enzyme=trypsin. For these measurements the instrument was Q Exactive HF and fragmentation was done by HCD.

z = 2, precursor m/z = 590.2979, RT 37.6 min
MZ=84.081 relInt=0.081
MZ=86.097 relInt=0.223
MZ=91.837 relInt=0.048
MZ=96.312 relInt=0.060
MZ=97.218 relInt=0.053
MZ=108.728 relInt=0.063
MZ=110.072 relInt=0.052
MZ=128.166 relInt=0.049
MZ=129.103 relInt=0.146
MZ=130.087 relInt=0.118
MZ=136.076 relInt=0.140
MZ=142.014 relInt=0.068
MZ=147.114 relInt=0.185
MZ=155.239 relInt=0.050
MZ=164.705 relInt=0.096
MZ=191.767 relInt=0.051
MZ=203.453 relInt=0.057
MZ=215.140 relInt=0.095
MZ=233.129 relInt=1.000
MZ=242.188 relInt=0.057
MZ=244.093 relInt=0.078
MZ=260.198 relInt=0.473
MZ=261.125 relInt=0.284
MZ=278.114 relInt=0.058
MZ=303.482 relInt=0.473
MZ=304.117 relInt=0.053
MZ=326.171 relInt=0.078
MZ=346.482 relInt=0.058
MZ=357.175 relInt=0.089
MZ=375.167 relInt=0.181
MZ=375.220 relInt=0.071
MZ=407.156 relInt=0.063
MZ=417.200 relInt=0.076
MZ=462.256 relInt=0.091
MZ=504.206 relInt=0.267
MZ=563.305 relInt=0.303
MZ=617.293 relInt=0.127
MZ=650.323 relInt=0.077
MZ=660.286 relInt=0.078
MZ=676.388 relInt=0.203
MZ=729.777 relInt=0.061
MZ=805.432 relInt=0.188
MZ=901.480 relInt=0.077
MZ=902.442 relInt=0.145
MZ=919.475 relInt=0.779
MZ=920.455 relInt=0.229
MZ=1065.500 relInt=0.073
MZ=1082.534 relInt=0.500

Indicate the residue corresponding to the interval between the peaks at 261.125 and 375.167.
The distance between the peaks is 114.042, which fits the residue mass of asparagine (N), 114.043.

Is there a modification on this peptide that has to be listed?
None.

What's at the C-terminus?
K, lysine.

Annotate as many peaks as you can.
147.114 (y(1)), 260.198 (y(2)), 375.220 (y(3)), 462.256 (y(4)), 563.305 (y(5)), 676.388 (y(6)), 805.432 (y(7)), 919.475 (y(8)), 1082.534 (y(9)), 261.125 (b(2)), 375.167 (b(3)), 504.206 (b(4)), 617.293 (b(5)), 129.103 (y(1)-H2O), 130.087 (y(1)-NH3), 242.188 (y(2)-H2O), 902.442 (y(8)-NH3), 233.129 (a(2)), 215.140 (internal IT), 244.093 (internal NE), 278.114 (internal YN), 304.117 (internal TSD), 357.175 (internal NEI), 407.156 (internal YNE), 417.200 (internal ITSD), 84.081 (imm K-NH3), 86.097 (imm L/I), 136.076 (imm Y)

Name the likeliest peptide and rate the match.
PYNEITSDIK
How sure: 99%
Alternative assignments: none found

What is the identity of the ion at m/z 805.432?
The m/z 805.432 peak is y(7), meaning the last 7 residues (EITSDIK), charge 1+.

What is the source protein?
Protein krasavietz (kra, Q9VNE2), residues 271 to 280.

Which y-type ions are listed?
y1, y2, y3, y4, y5, y6, y7, y8 and y9.